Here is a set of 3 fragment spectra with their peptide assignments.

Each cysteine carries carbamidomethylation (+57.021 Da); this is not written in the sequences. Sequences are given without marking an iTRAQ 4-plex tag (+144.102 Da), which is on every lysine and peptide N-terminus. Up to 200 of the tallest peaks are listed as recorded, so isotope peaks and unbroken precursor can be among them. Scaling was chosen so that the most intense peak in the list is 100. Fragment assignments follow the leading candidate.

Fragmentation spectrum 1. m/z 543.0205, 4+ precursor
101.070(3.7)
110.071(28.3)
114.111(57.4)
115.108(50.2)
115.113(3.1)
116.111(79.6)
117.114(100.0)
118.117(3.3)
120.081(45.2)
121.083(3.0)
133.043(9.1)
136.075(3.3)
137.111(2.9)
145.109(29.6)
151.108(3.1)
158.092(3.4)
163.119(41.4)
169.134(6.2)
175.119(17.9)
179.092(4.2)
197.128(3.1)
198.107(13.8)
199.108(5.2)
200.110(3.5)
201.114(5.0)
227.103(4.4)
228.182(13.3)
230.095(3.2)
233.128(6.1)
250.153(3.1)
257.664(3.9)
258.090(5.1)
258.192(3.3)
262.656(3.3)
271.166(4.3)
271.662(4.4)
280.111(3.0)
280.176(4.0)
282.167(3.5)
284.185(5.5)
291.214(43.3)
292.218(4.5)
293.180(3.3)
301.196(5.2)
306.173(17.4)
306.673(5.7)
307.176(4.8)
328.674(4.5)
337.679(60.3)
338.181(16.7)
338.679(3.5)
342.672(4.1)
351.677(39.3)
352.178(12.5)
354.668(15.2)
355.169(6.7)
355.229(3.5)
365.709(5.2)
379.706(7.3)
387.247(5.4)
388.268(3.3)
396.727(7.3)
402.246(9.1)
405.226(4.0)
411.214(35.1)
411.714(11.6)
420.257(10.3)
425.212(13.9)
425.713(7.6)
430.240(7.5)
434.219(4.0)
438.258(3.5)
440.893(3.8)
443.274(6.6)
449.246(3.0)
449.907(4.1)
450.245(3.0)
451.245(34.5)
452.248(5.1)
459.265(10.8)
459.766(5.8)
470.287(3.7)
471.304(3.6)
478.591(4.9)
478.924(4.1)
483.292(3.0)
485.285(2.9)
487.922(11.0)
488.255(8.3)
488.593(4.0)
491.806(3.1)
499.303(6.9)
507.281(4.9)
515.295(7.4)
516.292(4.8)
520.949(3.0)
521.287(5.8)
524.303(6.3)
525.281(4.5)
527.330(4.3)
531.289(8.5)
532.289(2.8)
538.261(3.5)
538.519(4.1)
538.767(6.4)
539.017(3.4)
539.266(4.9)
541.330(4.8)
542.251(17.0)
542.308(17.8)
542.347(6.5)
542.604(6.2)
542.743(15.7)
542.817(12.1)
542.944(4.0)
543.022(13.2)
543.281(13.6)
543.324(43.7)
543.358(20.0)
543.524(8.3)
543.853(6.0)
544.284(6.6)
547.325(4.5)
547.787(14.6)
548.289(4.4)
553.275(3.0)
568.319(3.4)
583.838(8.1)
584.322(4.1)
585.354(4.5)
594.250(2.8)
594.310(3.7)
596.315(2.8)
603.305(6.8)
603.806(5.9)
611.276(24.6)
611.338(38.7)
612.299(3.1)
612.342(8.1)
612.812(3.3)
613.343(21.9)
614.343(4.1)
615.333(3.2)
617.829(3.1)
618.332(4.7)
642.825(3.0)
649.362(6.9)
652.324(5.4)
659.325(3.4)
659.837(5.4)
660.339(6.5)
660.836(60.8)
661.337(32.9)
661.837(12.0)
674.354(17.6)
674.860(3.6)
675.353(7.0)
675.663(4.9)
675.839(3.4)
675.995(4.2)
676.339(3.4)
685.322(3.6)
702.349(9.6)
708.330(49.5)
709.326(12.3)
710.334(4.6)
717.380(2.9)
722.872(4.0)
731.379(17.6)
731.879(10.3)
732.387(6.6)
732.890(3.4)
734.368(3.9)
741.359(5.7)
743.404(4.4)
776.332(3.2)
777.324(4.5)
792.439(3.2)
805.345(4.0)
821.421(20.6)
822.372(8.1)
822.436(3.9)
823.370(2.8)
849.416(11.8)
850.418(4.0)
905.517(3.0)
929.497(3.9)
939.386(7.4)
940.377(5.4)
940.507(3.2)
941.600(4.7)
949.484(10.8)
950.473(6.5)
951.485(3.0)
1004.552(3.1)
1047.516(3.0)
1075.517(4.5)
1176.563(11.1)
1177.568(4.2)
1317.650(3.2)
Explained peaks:
291.21  y1
451.25  y2
611.28  y3
708.33  y4
354.67  y4++
822.37  y5
547.79  y6++
660.84  y8++
440.89  y8+++
734.37  y9++
151.11  b1++
271.66  b4++
702.35  b5
351.68  b5++
849.42  b6
425.21  b6++
1075.52  b8
538.26  b8++
674.35  b9++
449.91  b9+++
731.38  b10++
487.92  b10+++
434.22  y2-NH3
594.25  y3-NH3
805.35  y5-NH3
603.31  y7-H2O++
652.32  y8-NH3++
438.26  b3-NH3
524.30  b4-H2O
262.66  b4-H2O++
685.32  b5-NH3
342.67  b5-H2O++
722.87  b10-NH3++
821.42  a6
1047.52  a8
538.52  prec-H2O++++
538.77  prec-NH3++++
543.02  prec++++
199.11  internal PE-CO
227.10  internal PE
230.10  internal PC-CO
258.09  internal PC
387.25  internal KN
402.25  internal EK
499.30  internal PEK
516.29  internal EKN
613.34  internal PEKN
120.08  immonium F
133.04  immonium C(cam)
145.11  intact tag
114.11  reporter ion
115.11  reporter ion
115.11  reporter ion
116.11  reporter ion
117.11  reporter ion
118.12  reporter ion M+1
121.08  immonium F M+1
292.22  y1 M+1
352.18  b5++ M+1
355.17  y4++ M+1
425.71  b6++ M+1
450.25  b9+++ M+1
452.25  y2 M+1
488.26  b10+++ M+1
488.59  b10+++ M+2
539.02  prec-NH3++++ M+1
539.27  prec-NH3++++ M+2
548.29  y6++ M+1
603.81  y7-H2O++ M+1
614.34  internal PEKN M+1
661.34  y8++ M+1
661.84  y8++ M+2
674.86  b9++ M+1
731.88  b10++ M+1
732.39  b10++ M+2
732.89  b10++ M+3
823.37  y5 M+1
850.42  b6 M+1
Possible identities:
- RPGSCFPEKNPCCK (confidence 99%)

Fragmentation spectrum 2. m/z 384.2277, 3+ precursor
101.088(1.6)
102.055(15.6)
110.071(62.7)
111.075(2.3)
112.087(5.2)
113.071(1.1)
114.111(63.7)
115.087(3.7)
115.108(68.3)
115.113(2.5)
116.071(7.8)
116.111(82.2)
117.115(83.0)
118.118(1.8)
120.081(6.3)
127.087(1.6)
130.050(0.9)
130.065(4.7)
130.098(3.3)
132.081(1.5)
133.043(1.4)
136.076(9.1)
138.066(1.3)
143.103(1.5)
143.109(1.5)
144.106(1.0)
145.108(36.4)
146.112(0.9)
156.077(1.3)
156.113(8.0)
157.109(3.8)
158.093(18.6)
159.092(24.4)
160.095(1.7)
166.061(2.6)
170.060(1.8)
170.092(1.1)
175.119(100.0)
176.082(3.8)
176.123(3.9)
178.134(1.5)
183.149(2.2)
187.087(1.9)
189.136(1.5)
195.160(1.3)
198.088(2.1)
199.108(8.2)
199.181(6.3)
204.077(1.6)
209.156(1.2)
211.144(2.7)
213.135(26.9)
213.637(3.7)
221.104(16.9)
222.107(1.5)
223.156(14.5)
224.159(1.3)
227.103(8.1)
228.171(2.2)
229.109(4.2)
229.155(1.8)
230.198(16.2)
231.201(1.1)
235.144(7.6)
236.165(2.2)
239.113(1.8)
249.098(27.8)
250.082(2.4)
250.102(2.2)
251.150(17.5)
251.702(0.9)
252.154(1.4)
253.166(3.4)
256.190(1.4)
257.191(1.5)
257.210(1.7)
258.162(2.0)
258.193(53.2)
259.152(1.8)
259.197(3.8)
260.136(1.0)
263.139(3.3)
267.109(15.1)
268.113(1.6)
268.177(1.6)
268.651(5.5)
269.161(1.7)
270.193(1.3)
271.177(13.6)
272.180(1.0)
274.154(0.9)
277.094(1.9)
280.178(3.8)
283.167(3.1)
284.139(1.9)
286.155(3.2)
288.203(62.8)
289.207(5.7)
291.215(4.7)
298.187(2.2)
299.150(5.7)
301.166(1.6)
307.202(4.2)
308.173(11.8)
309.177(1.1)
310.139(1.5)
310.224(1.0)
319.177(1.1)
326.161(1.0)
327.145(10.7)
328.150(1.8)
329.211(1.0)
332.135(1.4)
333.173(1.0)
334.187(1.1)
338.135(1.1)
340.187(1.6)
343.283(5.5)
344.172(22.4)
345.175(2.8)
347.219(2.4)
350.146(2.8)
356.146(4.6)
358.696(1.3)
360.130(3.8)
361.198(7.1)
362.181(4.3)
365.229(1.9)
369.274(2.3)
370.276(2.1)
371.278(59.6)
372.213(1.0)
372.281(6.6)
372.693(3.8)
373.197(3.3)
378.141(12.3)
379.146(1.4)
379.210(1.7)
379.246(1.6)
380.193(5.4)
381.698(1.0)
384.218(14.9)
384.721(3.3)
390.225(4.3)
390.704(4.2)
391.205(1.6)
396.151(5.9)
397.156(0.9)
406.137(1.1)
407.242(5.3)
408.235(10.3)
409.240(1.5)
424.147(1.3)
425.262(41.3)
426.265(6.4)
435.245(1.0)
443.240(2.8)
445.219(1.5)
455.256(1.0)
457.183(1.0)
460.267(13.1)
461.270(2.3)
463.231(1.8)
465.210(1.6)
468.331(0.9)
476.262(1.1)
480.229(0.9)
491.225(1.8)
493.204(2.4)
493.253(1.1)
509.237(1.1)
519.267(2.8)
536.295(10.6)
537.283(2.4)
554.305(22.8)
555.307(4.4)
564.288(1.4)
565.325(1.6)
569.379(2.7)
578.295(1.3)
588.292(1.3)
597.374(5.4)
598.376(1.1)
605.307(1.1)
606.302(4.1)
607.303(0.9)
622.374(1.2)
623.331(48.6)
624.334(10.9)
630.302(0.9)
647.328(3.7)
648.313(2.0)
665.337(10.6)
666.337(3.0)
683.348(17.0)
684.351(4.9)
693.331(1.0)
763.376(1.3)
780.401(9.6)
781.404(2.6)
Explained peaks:
175.12  y1
288.20  y2
425.26  y3
213.14  y3++
554.31  y4
683.35  y5
780.40  y6
390.70  y6++
258.19  b1
371.28  b2
468.33  b3
597.37  b4
157.11  y1-H2O
158.09  y1-NH3
270.19  y2-H2O
271.18  y2-NH3
408.24  y3-NH3
536.30  y4-H2O
537.28  y4-NH3
268.65  y4-H2O++
665.34  y5-H2O
333.17  y5-H2O++
763.38  y6-NH3
381.70  y6-H2O++
230.20  a1
343.28  a2
569.38  a4
183.15  internal LP-CO
199.11  internal PE-CO
211.14  internal LP
223.16  internal HL-CO
227.10  internal PE
239.11  internal EH-CO
249.10  internal EH-H2O
251.15  internal HL
267.11  internal EH
338.14  internal PEE-H2O
340.19  internal LPE
356.15  internal PEE
362.18  internal EHL-H2O
378.14  internal EEH-H2O
380.19  internal EHL
396.15  internal EEH
493.20  internal PEEH
509.24  internal EEHL
102.06  immonium E
110.07  immonium H
112.09  immonium R-NH3
145.11  intact tag
114.11  reporter ion
115.11  reporter ion
115.11  reporter ion
116.11  reporter ion
117.12  reporter ion
111.08  immonium H M+1
118.12  reporter ion M+1
146.11  intact tag M+1
176.12  y1 M+1
213.64  y3++ M+1
224.16  internal HL-CO M+1
231.20  a1 M+1
250.10  internal EH-H2O M+1
252.15  internal HL M+1
259.20  b1 M+1
268.11  internal EH M+1
272.18  y2-NH3 M+1
289.21  y2 M+1
372.28  b2 M+1
379.15  internal EEH-H2O M+1
391.21  y6++ M+1
397.16  internal EEH M+1
409.24  y3-NH3 M+1
426.27  y3 M+1
555.31  y4 M+1
598.38  b4 M+1
666.34  y5-H2O M+1
684.35  y5 M+1
781.40  y6 M+1
Possible identities:
- LLPEEHLR (confidence 99%)

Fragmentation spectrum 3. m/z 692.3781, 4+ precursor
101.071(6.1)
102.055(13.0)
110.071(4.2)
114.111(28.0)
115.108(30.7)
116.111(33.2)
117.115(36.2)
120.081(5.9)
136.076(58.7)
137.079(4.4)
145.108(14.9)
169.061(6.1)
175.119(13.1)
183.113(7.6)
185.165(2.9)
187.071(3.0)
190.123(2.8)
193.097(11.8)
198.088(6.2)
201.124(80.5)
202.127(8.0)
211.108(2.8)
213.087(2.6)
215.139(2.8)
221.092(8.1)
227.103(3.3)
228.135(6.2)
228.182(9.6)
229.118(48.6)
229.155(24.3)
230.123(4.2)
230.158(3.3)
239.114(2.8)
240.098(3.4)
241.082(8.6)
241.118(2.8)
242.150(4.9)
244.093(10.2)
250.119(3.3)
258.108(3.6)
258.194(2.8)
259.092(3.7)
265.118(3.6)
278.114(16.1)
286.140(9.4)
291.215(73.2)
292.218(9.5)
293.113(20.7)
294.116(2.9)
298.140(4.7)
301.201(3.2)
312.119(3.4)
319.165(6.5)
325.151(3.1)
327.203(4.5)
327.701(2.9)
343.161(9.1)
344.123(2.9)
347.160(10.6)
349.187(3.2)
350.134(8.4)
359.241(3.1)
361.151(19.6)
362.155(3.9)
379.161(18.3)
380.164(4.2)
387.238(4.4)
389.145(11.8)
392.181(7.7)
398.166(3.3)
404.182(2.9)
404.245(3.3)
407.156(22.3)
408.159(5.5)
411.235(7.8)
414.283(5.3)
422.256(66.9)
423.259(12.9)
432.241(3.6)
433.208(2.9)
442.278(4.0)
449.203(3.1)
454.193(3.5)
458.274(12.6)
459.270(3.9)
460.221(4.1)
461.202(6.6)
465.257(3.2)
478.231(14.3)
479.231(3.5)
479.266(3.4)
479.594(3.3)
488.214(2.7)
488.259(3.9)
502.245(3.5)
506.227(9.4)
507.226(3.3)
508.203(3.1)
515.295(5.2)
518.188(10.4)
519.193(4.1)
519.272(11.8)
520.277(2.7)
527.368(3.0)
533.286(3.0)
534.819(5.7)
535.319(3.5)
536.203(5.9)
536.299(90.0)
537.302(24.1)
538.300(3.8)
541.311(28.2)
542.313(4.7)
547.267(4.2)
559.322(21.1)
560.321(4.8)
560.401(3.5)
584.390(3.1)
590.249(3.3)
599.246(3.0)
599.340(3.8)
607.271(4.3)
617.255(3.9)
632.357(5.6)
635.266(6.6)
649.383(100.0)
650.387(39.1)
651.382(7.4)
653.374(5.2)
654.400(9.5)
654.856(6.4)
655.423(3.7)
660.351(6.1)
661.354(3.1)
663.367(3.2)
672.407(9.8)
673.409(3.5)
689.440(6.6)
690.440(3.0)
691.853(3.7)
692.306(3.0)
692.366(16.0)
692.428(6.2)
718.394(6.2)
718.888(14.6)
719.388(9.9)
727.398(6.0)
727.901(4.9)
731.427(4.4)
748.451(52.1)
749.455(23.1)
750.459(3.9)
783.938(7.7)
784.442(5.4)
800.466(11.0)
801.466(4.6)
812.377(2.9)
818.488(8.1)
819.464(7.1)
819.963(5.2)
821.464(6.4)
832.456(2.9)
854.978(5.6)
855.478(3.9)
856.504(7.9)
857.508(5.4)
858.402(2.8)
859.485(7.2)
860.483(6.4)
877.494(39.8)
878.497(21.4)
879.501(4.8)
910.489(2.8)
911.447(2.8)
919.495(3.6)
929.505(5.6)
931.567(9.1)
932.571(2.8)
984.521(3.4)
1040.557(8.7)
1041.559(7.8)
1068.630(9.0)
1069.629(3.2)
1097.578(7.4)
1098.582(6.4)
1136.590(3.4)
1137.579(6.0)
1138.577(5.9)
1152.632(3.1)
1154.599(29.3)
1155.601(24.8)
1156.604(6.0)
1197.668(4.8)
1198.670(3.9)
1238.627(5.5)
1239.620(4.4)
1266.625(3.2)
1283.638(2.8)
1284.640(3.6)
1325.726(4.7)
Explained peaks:
175.12  y1
560.40  y3
689.44  y4
818.49  y5
931.57  y6
1068.63  y7
534.82  y7++
1197.67  y8
599.34  y8++
1325.73  y9
663.37  y9++
727.40  y10++
783.94  y11++
819.46  y12++
854.98  y13++
919.50  y14++
258.19  b1
387.24  b2
458.27  b3
559.32  b4
672.41  b5
800.47  b6
929.51  b7
654.86  y9-NH3++
718.39  y10-H2O++
718.89  y10-NH3++
910.49  y14-H2O++
541.31  b4-H2O
654.40  b5-H2O
359.24  a2
101.07  immonium Q
102.06  immonium E
110.07  immonium H
145.11  intact tag
114.11  reporter ion
115.11  reporter ion
116.11  reporter ion
117.12  reporter ion
535.32  y7++ M+1
542.31  b4-H2O M+1
560.32  b4 M+1
673.41  b5 M+1
690.44  y4 M+1
719.39  y10-NH3++ M+1
727.90  y10++ M+1
784.44  y11++ M+1
801.47  b6 M+1
819.96  y12++ M+1
855.48  y13++ M+1
932.57  y6 M+1
1069.63  y7 M+1
1198.67  y8 M+1
Possible identities:
- LEATLQEEAAIQQEHLEELKR (confidence 99%)

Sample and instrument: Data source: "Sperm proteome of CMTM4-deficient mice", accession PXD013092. Sample species: Mus musculus. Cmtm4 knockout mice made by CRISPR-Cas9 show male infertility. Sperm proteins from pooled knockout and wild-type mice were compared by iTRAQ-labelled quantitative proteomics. Experimental condition: material: sperm; itraq mix: Cmtm4 knockout and wild type. Enzyme used for proteolysis: trypsin. Spectra from Q Exactive.